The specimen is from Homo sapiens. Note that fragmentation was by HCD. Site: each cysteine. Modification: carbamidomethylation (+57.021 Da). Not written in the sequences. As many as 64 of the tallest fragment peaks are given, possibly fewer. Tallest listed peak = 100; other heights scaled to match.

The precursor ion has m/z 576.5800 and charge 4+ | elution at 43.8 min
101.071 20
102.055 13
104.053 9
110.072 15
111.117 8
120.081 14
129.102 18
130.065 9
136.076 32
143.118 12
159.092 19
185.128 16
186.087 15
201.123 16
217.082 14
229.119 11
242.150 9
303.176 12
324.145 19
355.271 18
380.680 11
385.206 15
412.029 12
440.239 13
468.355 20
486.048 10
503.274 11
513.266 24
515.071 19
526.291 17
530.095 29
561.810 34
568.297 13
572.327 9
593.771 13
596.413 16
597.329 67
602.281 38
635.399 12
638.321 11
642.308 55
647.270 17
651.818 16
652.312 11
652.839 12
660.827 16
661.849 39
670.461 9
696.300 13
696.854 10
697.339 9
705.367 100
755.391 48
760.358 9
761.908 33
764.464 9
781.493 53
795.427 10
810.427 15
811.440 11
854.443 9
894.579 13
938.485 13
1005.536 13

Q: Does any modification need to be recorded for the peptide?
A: Modifications to report: none.

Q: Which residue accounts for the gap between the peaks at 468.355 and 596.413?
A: A gap of 128.058 fits glutamine (Q), residue mass 128.059.

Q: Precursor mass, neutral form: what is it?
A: The calculation (m/z − 1.00728) × 4 returns 2302.291 Da.

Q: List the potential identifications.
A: KLILQGQLSEAALQKQHQRN
Chance of being right: 99%

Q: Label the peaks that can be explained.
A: 101.071 (imm(Q)) | 102.055 (imm(E)) | 110.072 (imm(H)) | 185.128 (int AL) | 186.087 (int QG) | 201.123 (int LS) | 217.082 (int SE) | 242.150 (int LQ) | 355.271 (b3) | 385.206 (int EAAL) | 468.355 (b4) | 526.291 (y8++) | 561.810 (y9++) | 572.327 (prec-NH3++++) | 596.413 (b5) | 597.329 (y10++) | 652.839 (y11-H2O++) | 661.849 (y11++) | 696.854 (y12-NH3++) | 705.367 (y12++) | 761.908 (y13++) | 764.464 (b7-NH3) | 781.493 (b7) | 810.427 (y6) | 854.443 (y15++) | 894.579 (b8) | 938.485 (y7)